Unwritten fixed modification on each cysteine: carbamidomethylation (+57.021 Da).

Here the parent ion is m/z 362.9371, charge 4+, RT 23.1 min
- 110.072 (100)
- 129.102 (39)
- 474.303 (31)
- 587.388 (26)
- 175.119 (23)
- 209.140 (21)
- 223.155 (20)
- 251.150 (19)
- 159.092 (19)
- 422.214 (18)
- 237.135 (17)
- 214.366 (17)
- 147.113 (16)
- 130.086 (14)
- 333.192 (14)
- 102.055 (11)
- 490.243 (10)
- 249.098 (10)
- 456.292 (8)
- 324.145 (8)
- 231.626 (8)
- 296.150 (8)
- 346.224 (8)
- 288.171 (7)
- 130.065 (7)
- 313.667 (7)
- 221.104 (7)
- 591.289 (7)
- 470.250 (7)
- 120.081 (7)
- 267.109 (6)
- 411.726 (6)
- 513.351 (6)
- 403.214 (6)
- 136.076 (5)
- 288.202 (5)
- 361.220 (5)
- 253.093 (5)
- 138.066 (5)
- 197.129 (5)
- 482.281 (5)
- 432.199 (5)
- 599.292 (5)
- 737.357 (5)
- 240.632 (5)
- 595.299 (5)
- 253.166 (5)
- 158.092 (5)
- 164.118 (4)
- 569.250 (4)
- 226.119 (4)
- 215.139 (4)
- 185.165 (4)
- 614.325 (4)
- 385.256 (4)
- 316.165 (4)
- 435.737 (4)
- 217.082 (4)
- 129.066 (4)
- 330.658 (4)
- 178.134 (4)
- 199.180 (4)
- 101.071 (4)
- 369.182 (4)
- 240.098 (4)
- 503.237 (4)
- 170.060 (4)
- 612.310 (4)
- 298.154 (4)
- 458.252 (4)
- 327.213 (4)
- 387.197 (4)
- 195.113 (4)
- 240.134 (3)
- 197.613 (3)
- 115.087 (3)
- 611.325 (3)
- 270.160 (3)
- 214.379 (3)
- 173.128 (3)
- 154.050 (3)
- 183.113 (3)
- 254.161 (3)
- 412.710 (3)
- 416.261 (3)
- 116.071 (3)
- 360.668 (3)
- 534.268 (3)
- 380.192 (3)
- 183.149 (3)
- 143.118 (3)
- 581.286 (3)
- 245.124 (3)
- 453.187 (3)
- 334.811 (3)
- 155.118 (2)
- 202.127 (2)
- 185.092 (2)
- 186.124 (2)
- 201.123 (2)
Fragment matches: 101.071 (imm. Q), 102.055 (imm. E), 110.072 (imm. H), 129.102 (y1-H2O), 130.086 (y1-NH3), 147.113 (y1), 159.092 (imm. W), 209.140 (a2), 231.626 (b4-H2O 2+), 237.135 (b2), 240.632 (b4 2+), 296.150 (b5-H2O 2+), 316.165 (y2-NH3), 333.192 (y2), 360.668 (b6-NH3 2+), 369.182 (b6 2+), 380.192 (int IEH), 453.187 (int EHW), 470.250 (y3), 490.243 (b8 2+), 581.286 (y4-H2O), 591.289 (b5-H2O), 599.292 (y4), 737.357 (b6)
Best match: HVKDEQIEHWK, firm, 99%
Modifications: none
Formula: C65H97N19O19
Calculated mass: 1447.7208 Da
Bonds covered: 7 of 10
Neutral mass: 1447.719 Da

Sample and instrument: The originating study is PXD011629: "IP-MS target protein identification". The sample: material: SDS-PAGE gel band of immunoprecipitate; treatment: immunoprecipitation with monoclonal antibody; extract: antibody pull-down, in-gel digest. The digestion used trypsin. Precursor fragmentation: HCD.